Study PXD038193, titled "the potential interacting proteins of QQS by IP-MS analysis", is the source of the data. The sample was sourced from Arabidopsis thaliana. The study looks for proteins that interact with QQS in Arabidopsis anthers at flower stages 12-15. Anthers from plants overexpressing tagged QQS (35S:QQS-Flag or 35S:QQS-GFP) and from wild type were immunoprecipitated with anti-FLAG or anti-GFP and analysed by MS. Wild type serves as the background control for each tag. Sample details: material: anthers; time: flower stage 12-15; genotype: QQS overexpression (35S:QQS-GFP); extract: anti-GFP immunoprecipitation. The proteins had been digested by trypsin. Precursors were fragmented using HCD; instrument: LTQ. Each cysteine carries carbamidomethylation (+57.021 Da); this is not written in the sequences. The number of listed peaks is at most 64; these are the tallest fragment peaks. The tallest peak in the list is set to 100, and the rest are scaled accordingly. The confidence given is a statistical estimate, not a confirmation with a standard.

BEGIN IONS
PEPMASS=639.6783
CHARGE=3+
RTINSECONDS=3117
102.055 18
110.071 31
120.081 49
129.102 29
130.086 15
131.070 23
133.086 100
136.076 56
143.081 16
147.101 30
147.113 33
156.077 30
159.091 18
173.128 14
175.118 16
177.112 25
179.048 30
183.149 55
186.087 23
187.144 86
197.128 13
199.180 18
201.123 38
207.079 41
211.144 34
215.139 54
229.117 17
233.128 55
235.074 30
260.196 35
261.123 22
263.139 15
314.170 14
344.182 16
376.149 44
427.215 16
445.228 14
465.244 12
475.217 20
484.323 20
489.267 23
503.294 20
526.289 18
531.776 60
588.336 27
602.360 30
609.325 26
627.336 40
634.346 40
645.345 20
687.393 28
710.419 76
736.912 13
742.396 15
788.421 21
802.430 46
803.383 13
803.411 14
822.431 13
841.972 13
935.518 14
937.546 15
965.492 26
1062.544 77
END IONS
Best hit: TLETVTPIPYDVVNDLK
How sure: 0.99
Modified residues: none
Formula: C87H141N19O29
Mass error: -0.6 ppm
Intensity explained: 43%
Backbone bonds with an ion: 12 of 16
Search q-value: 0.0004
Order not fixed by the main ion series: T1-L2, V5-T6, D11-V12, N14-D15
Fragment assignments:
147.113  y1
260.196  y2
489.267  y4
588.336  y5
802.430  y7
965.492  y8
1062.544  y9
531.776  y9^2
215.139  b2
344.182  b3
445.228  b4
645.345  b6
742.396  b7
129.102  y1-H2O
130.086  y1-NH3
197.128  b2-H2O
427.215  b4-H2O
526.289  b5-H2O
627.336  b6-H2O
187.144  a2
314.170  internal DVV
376.149  internal PYD
475.217  internal PYDV
102.055  Imm-E
136.076  Imm-Y